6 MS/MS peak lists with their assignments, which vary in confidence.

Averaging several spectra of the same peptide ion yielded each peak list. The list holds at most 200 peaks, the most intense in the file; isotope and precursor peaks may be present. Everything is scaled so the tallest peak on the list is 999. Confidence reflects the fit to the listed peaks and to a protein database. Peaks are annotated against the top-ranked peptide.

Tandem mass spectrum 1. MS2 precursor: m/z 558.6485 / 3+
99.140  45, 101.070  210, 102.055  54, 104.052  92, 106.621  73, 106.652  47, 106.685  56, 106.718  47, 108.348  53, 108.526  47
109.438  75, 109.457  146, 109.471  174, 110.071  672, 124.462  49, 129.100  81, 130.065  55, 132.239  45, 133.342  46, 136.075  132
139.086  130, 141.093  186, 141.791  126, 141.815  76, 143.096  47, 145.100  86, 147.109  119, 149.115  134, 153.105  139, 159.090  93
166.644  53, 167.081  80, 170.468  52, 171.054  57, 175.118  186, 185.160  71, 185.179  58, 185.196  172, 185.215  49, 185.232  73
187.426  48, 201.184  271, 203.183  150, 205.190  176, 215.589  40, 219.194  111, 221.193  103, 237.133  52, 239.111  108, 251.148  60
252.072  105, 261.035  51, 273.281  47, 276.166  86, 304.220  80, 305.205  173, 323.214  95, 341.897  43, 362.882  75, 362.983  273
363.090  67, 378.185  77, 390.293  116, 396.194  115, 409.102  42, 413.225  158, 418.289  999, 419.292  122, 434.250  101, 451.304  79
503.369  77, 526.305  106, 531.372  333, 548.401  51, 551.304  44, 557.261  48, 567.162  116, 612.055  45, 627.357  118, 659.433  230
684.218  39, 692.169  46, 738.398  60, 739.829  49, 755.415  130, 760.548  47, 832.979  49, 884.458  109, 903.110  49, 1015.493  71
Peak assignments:
- 175.12: y1 +R
- 276.17: y2 +T
- 413.23: y3 +H
- 526.31: y4 +L
- 627.36: y5 +T
- 755.42: y6 +Q
- 884.46: y7 +E
- 1015.49: y8 +M
- 418.29: b1 +[iTRAQ8plex]-L
- 531.37: b2 +L
- 659.43: b3 +Q
- 396.19: y3-17
- 738.40: y6-17
- 390.29: a1
- 101.07: Imm-Q
- 102.06: Imm-E
- 104.05: Imm-M
- 110.07: Imm-H
- 419.29: b1+i
Possible identities:
- [iTRAQ8plex]-LLQMEQTLHTR, probability 0.99

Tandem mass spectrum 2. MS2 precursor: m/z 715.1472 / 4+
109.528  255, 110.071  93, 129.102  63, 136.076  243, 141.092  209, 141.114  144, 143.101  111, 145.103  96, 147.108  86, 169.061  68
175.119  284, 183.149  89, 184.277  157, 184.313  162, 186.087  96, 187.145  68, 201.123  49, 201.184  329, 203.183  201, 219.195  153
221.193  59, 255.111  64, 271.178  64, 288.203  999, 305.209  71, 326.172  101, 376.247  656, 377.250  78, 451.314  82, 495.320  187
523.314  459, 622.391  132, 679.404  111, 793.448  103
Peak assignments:
- 175.12: y1 +R
- 288.20: y2 +L
- 376.25: b1 +[iTRAQ8plex]-A
- 523.31: b2 +F
- 622.39: b3 +V
- 679.40: b4 +G
- 793.45: b5 +N
- 271.18: y2-17
- 495.32: a2
- 186.09: GQ internal
- 326.17: PLD internal
- 136.08: Imm-Y
- 305.21: cleaved tag
- 377.25: b1+i
Possible identities:
- [iTRAQ8plex]-AFVGNTIGQAN[Deamidated]GVYDK[iTRAQ8plex]PLDLR, probability 0.75
- [iTRAQ8plex]-AFVGNTIGQ[Deamidated]ANGVYDK[iTRAQ8plex]PLDLR, probability 0.15
The site of the modification is ambiguous.

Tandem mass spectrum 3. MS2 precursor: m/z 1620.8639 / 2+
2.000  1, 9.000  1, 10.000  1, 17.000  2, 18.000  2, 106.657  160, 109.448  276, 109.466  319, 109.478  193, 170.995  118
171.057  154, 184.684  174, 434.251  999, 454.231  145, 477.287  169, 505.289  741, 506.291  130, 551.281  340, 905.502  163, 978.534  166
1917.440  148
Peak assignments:
- 978.53: y10
- 434.25: b1 +[iTRAQ8plex]-E
- 505.29: b2 +A
- 905.50: b6
- 477.29: a2
- 454.23: PQLD internal
- 551.28: PPQLD internal
- 506.29: b2+i
Possible identities:
- [iTRAQ8plex]-EAPVGFTPPQLDPNTPSPIFAGSTGGLLR, probability 0.60
- something else, probability 0.40

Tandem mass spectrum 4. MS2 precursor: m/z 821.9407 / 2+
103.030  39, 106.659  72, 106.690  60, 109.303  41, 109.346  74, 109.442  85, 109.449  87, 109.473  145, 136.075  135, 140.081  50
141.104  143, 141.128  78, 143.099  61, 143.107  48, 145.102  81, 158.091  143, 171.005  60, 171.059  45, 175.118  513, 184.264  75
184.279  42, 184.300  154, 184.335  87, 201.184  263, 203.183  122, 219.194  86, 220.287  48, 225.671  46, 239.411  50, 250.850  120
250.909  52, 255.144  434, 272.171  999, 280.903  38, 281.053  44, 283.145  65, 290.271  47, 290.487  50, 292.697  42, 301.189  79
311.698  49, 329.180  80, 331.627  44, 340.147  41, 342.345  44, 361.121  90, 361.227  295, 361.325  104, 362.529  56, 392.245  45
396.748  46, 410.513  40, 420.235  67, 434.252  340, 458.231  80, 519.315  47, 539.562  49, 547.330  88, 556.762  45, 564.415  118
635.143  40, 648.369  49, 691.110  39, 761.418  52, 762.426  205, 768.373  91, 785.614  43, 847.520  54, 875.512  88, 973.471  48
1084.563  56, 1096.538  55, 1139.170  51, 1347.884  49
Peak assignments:
- 175.12: y1 +R
- 272.17: y2 +P
- 458.23: y4 +GE
- 768.37: y6 +YF
- 1096.54: y10
- 434.25: b1 +[iTRAQ8plex]-E
- 547.33: b2 +L
- 762.43: b5 +TGG
- 875.51: b6 +I
- 158.09: y1-17
- 255.14: y2-17
- 847.52: a6
- 329.18: LTGG internal
- 136.08: Imm-Y
Possible identities:
- [iTRAQ8plex]-ELTGGIYFGEPR, probability 0.99

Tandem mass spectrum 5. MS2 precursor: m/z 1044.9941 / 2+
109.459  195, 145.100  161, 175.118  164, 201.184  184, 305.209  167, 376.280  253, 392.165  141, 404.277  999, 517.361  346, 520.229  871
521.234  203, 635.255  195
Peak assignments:
- 175.12: y1 +R
- 392.17: y3 +C[Carbamidomethyl]G
- 520.23: y4 +Q
- 635.26: y5 +D
- 404.28: b1 +[iTRAQ8plex]-V
- 517.36: b2 +L
- 376.28: a1
- 305.21: cleaved tag
- 521.23: y4+i
Possible identities:
- [iTRAQ8plex]-VLAESESSAFEDQC[Carbamidomethyl]GR, probability 0.90

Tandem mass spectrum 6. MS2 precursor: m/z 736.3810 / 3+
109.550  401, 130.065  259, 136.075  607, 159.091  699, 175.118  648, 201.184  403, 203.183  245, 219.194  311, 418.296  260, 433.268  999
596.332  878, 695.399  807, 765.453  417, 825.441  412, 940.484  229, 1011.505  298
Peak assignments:
- 175.12: y1 +R
- 825.44: y7
- 1011.51: y9 +AD
- 433.27: b1 +[iTRAQ8plex]-Q
- 596.33: b2 +Y
- 695.40: b3 +V
- 136.08: Imm-Y
- 159.09: Imm-W
Possible identities:
- [iTRAQ8plex]-QYVWESVADSSSYLIR, probability 0.90

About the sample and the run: Sample from Arabidopsis thaliana. Which fragmentation method? HCD.